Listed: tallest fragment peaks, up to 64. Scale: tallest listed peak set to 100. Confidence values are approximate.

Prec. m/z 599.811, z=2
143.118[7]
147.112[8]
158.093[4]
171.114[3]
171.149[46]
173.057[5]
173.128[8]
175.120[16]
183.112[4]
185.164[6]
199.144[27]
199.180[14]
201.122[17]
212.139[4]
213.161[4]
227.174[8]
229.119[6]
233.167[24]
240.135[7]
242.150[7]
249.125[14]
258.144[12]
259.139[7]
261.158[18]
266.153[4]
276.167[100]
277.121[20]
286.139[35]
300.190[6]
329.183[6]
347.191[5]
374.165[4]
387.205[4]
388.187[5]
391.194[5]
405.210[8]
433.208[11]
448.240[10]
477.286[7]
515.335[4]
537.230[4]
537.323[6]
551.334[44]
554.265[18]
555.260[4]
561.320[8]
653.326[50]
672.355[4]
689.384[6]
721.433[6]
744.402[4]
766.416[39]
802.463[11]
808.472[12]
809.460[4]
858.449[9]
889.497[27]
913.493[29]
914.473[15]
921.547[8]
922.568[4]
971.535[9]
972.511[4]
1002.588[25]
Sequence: GDIFIVYDTR
Reliability: 0.99
Alternative assignments: none close
Formula: C55H83N13O17; Monoisotopic mass: 1197.6030 Da; Intensity explained: 49%; Bonds covered: 8 of 9; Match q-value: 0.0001; Protein match: Protein-glutamine gamma-glutamyltransferase 4 (TGM4, P49221); Species: Homo sapiens; Measured neutral mass: 1197.607 Da
Peak labels: y1-NH3 (158.09), b2 (173.06), y1 (175.12), int(IV-CO) (185.16), int(DI-CO) (201.12), int(IV) (213.16), int(DI) (229.12), int(IF-CO) (233.17), a3 (258.14), y2-NH3 (259.14), int(IF) (261.16), y2 (276.17), b3 (286.14), y3-NH3 (374.17), y3 (391.19), b4 (433.21), y7-H2O 2+ (448.24), y4-NH3 (537.23), y4 (554.27), y5 (653.33), y6 (766.42), y7 (913.49)

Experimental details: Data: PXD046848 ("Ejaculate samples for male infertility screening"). The sample was prepared from Homo sapiens. Recorded for this sample: material: seminal plasma; clinical group: healthy normozoospermic fertile. Digestion enzyme: trypsin. The mass spectrometer used for acquisition was Q Exactive HF.